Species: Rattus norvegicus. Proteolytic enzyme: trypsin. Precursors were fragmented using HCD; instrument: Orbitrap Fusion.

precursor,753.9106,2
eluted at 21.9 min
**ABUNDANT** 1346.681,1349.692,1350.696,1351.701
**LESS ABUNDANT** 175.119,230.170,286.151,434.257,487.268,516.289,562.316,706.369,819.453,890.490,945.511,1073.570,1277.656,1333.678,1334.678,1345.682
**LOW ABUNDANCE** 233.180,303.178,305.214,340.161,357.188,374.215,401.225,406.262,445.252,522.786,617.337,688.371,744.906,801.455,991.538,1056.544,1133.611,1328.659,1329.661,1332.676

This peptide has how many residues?
Its length is 12 residues.

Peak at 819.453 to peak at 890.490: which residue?
Between the peaks lies a gap of 71.037, matching alanine (A), for which the residue mass is 71.037.

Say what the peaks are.
175.12 y1, 286.15 y2-NH3, 303.18 y2, 305.21 whole tag, 357.19 y3-NH3, 374.22 y3, 406.26 a1, 434.26 b1, 445.25 y4, 516.29 y5, 562.32 b2, 617.34 y6, 688.37 y7, 706.37 b4, 744.91 precursor-H2O^2, 801.46 y8, 819.45 b5, 890.49 b6, 945.51 y10, 991.54 b7, 1056.54 y11-NH3, 1073.57 y11, 1133.61 b9

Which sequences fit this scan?
(tmtpro)-EQGSLATAAAQR - firm, 99%

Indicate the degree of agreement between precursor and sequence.
The error is -3.7 ppm, given a calculated m/z of 753.9134.

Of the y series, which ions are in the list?
y1, y2, y3, y4, y5, y6, y7, y8, y10 and y11.